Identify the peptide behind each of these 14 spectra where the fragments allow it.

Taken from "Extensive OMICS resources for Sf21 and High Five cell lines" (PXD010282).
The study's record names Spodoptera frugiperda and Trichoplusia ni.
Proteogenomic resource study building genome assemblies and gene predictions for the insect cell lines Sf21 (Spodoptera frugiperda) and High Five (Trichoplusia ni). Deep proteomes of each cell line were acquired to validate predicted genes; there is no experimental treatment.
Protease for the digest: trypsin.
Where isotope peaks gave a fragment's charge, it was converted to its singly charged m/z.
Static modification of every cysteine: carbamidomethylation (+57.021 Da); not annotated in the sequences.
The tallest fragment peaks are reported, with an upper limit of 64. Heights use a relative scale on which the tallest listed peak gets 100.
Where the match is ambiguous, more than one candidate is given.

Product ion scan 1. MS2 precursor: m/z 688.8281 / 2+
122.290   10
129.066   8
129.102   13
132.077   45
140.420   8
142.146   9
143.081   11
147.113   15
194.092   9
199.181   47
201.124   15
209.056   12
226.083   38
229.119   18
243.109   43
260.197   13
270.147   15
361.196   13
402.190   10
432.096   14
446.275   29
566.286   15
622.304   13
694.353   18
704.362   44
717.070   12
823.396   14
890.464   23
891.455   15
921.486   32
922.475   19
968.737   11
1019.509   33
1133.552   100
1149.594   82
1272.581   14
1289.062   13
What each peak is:
  147.113 y1
  260.197 y2
  446.275 y3
  704.362 y5
  890.464 y7
  1019.509 y8
  1133.552 y9
  243.109 b2
  129.102 y1-H2O
  622.304 y10-H2O²⁺
  226.083 b2-NH3
  201.124 internal-VE-CO
  229.119 internal-VE
Proposed peptides:
1) NQNESVEEWLK at M+1, 99%

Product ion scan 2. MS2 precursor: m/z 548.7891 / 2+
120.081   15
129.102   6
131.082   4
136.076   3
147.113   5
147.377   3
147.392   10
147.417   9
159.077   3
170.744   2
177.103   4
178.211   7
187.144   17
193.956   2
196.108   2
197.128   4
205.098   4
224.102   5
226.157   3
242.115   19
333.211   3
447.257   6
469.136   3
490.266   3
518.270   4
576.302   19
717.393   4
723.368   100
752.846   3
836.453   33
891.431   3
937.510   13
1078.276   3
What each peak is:
  147.113 y1
  333.211 y3
  447.257 y4
  576.302 y5
  723.368 y6
  836.453 y7
  159.077 b2
  129.102 y1-H2O
  242.115 b3-H2O
  131.082 a2
  120.081 imm(F)
Proposed peptides:
1) ASTLFENSVK at M+1, 99%

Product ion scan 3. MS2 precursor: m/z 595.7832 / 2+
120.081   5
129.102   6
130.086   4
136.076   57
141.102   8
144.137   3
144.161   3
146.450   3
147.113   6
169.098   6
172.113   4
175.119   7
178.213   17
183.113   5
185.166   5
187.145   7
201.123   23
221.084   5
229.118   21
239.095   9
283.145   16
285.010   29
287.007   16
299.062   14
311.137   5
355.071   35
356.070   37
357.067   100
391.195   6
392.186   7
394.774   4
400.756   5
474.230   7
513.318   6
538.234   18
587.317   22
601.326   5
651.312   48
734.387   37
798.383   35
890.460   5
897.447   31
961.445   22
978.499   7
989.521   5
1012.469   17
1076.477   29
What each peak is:
  175.119 y1
  391.195 y3
  538.234 y4
  651.312 y5
  798.383 y6
  961.445 y7
  1076.477 y8
  229.118 b2
  392.186 b3
  474.230 y4-CH4SO
  587.317 y5-CH4SO
  734.387 y6-CH4SO
  897.447 y7-CH4SO
  1012.469 y8-CH4SO
  201.123 a2
  120.081 imm(F)
  136.076 imm(Y)
Proposed peptides:
1) LDYFIM[Oxidation]SER at M+1, 99%

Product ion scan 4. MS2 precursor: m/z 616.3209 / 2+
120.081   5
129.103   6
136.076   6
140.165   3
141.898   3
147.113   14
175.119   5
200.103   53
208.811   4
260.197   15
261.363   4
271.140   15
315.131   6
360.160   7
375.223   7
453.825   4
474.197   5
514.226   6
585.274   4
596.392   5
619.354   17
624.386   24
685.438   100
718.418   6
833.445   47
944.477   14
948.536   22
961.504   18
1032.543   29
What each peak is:
  147.113 y1
  260.197 y2
  375.223 y3
  619.354 y5
  718.418 y6
  833.445 y7
  961.504 y8
  1032.543 y9
  200.103 b2
  271.140 b3
  514.226 b5
  129.103 y1-H2O
  944.477 y8-NH3
  315.131 internal-AQD
  360.160 internal-MLD
Proposed peptides:
1) [Carbamyl]-GVAQDVMLDIK, 90%

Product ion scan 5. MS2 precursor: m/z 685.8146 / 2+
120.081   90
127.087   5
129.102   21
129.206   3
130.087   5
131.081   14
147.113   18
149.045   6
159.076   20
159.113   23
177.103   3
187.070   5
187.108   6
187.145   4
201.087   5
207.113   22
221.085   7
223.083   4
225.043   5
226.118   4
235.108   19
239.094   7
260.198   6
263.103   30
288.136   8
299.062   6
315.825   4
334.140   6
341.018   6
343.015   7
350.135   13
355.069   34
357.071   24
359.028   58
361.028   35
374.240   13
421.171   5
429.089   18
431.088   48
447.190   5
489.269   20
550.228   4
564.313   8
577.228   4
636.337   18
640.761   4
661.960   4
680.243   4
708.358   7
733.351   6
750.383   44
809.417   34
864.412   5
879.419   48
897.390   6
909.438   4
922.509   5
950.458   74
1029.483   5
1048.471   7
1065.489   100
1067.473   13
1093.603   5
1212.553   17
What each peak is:
  147.113 y1
  260.198 y2
  374.240 y3
  489.269 y4
  636.337 y5
  750.383 y6
  879.419 y7
  950.458 y8
  1065.489 y9
  1212.553 y10
  159.076 b2
  421.171 b4
  129.102 y1-H2O
  130.087 y1-NH3
  733.351 y6-NH3
  1048.471 y9-NH3
  288.136 b3-H2O
  131.081 a2
  187.070 internal-DA
  201.087 internal-AE
  207.113 internal-SF-CO
  235.108 internal-SF
  263.103 internal-FD
  334.140 internal-FDA
  350.135 internal-SFD
  120.081 imm(F)
Proposed peptides:
1) ASFDAENFN[Deamidated]NLK, 95%

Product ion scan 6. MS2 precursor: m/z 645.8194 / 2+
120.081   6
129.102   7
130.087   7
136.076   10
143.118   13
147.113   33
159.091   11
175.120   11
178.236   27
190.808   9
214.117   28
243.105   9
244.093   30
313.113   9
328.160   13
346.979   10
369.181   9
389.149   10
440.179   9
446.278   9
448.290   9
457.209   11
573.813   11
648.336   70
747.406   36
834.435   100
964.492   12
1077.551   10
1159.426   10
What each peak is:
  147.113 y1
  446.278 y3
  648.336 y5
  747.406 y6
  834.435 y7
  214.117 b2
  328.160 b3
  457.209 b4
  129.102 y1-H2O
  130.087 y1-NH3
  440.179 b4-NH3
  244.093 internal-NE
  389.149 internal-SDW
  159.091 imm(W)
Proposed peptides:
1) [Carbamyl]-GLNESVSDWIK, 90%

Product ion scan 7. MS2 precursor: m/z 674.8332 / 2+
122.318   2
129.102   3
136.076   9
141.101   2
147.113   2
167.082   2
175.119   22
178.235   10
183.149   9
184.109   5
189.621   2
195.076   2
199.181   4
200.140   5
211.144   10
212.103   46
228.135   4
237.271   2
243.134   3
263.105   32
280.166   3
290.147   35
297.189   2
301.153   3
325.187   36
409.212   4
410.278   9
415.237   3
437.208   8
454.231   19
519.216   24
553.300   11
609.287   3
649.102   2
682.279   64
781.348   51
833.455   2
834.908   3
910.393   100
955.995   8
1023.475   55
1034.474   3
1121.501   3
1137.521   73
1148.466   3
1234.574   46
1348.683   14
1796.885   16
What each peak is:
  175.119 y1
  290.147 y2
  519.216 y5
  682.279 y6
  781.348 y7
  910.393 y8
  1023.475 y9
  1137.521 y10
  1234.574 y11
  211.144 b2
  325.187 b3
  183.149 a2
  297.189 a3
  184.109 internal-PN-CO
  200.140 internal-NI-CO
  212.103 internal-PN
  228.135 internal-NI
  243.134 internal-IE
  454.231 internal-PNIE
  553.300 internal-PNIEV
  136.076 imm(Y)
Proposed peptides:
1) IPNIEVYGGDDR at M+1, 99%

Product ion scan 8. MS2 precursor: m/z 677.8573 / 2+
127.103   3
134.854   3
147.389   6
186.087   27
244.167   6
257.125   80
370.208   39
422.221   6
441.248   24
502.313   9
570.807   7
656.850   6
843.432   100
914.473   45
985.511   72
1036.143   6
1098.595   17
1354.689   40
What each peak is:
  502.313 y5
  843.432 y8
  422.221 y8²⁺
  914.473 y9
  985.511 y10
  1098.595 y11
  186.087 b2
  257.125 b3
  370.208 b4
  441.248 b5
Proposed peptides:
1) [Carbamyl]-AAALAAPEDAGARK, 40%
2) anything else, 60%

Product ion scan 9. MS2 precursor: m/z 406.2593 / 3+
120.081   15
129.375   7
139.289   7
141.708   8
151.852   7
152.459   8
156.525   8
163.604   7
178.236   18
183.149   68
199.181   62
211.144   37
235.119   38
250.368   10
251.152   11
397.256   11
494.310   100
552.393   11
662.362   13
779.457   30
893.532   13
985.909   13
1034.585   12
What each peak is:
  397.256 y3
  494.310 y4
  779.457 y6
  199.181 a2
Proposed peptides:
1) ILPLVWPHLK at M+1, 70%
2) anything else, 30%

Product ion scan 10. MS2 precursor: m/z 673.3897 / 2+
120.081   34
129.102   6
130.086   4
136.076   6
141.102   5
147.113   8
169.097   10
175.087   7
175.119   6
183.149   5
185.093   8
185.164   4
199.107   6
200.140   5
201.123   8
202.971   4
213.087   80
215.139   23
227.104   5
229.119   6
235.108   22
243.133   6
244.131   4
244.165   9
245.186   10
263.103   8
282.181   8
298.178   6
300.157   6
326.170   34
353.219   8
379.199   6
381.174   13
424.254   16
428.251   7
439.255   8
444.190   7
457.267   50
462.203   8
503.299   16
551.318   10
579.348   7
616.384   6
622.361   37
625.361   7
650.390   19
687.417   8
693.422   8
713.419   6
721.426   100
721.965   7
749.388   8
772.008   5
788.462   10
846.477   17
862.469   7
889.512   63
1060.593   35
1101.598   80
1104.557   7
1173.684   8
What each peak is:
  245.186 y2
  457.267 y4
  625.361 y6
  298.178 b3
  579.348 b6
  650.390 b7
  721.426 b8
  889.512 b10
  1101.598 b12
  439.255 y4-H2O
  282.181 internal-PLA
  326.170 internal-PDL
  353.219 internal-PLAA
  424.254 internal-PLAAA
  551.318 internal-PTPLAA
Proposed peptides:
1) VPTPLAAAPAPDLL, 85%
2) anything else, 15%

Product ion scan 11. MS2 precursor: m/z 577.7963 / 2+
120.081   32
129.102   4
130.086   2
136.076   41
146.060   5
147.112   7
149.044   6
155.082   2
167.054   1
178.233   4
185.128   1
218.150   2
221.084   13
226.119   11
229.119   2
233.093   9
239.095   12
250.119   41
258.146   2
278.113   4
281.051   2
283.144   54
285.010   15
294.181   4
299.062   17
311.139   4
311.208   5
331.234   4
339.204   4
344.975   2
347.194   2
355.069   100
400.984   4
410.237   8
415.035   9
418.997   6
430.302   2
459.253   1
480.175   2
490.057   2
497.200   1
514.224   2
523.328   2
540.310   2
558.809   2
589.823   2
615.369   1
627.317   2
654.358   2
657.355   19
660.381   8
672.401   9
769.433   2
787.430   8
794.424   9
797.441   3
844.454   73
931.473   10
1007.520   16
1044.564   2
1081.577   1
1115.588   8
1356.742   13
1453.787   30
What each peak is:
  147.112 y1
  218.150 y2
  331.234 y3
  430.302 y4
  672.401 y6
  787.430 y7
  844.454 y8
  1007.520 y9
  311.139 b2
  129.102 y1-H2O
  130.086 y1-NH3
  283.144 a2
  120.081 imm(F)
  136.076 imm(Y)
Proposed peptides:
1) FYGN[Deamidated]NQVLAK, 95%

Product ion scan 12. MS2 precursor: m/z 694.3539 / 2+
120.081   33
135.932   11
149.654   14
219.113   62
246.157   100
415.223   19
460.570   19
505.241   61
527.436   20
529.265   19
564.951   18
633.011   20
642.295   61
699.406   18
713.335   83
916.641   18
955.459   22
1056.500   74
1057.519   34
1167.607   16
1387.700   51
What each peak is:
  246.157 y2
  505.241 y5
  642.295 y6
  713.335 y7
  955.459 y9
  1056.500 y10
  219.113 b2
  1387.700 prec
  120.081 imm(F)
Proposed peptides:
1) FALTEIAHGSDAR, 99%

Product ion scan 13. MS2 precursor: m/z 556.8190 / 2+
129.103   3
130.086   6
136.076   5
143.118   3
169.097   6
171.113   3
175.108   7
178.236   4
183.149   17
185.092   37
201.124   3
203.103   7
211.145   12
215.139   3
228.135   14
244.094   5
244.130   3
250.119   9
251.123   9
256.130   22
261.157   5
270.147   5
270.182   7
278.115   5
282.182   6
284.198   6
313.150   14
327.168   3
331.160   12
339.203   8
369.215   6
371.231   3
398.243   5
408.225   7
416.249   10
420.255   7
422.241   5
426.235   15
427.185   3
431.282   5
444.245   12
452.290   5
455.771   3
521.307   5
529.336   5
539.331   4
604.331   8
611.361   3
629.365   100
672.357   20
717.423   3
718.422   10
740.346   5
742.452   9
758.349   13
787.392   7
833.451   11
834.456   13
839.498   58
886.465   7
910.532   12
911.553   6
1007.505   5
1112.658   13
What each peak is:
  261.157 y3
  629.365 y7
  742.452 y8
  839.498 y9
  420.255 y9²⁺
  910.532 y10
  455.771 y10²⁺
  203.103 b2
  129.103 y1-H2O
  130.086 y1-NH3
  244.130 y3-NH3
  611.361 y7-H2O
  185.092 b2-H2O
  256.130 b3-H2O
  175.108 a2
  143.118 internal-LG-CO
  169.097 internal-AP
  171.113 internal-LG
  183.149 internal-PI-CO
  211.145 internal-PI
  228.135 internal-LGG
  270.147 internal-TAP
  282.182 internal-API
  369.215 internal-IPSA
  426.235 internal-PSALG
Proposed peptides:
1) TTAPIPSALGGK, 90%

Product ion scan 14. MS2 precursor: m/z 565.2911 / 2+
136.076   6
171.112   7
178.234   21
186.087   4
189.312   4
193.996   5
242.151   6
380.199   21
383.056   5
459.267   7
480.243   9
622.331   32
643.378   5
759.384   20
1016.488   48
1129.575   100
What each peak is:
  459.267 y4
  622.331 y5
  759.384 y6
  380.199 y6²⁺
  480.243 y8²⁺
  1016.488 y9
  171.112 b2
  242.151 b3
  1129.575 prec
  136.076 imm(Y)
Proposed peptides:
1) IGAEHYNVAR, 99%